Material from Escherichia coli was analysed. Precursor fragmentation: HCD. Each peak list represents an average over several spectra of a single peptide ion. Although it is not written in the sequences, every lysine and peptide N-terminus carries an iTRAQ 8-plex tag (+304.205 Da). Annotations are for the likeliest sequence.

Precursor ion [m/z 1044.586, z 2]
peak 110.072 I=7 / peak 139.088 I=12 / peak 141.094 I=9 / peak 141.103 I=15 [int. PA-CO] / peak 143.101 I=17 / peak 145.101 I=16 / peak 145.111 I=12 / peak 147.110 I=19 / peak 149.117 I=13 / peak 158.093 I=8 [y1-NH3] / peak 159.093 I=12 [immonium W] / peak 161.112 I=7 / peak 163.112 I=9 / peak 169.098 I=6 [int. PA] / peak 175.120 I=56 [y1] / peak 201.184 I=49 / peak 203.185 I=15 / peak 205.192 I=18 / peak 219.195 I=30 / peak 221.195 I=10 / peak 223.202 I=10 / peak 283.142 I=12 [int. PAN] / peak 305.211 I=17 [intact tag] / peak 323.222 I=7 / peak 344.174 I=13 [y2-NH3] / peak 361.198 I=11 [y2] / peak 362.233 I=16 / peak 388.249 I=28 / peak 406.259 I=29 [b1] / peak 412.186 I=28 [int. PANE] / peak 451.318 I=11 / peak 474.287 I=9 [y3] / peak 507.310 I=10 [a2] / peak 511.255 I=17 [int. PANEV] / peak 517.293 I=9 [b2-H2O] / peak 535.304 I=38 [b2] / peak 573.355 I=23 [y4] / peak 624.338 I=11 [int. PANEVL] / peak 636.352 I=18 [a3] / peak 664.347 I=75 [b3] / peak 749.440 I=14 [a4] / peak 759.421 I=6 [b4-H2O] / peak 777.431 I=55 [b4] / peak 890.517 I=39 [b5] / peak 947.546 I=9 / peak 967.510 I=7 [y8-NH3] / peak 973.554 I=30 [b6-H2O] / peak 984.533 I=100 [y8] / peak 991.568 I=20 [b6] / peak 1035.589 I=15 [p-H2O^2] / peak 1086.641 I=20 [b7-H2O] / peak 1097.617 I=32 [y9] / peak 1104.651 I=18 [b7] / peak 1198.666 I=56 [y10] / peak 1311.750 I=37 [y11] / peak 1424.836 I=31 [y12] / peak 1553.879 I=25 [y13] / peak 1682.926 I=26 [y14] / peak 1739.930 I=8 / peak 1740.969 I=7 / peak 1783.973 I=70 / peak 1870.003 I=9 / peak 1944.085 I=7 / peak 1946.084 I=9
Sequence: TEELLTLPANEVLWR, probability 0.99
PTMs: only the fixed ones
Calculated monoisotopic mass: 2087.1570 Da
Intensity explained: 69%
Cleavages seen: 11 of 14
From protein: 33 kDa chaperonin (hslO, P0A6Y5)
Protein's organism: Escherichia coli
Order not fixed by the main ion series: P8-E11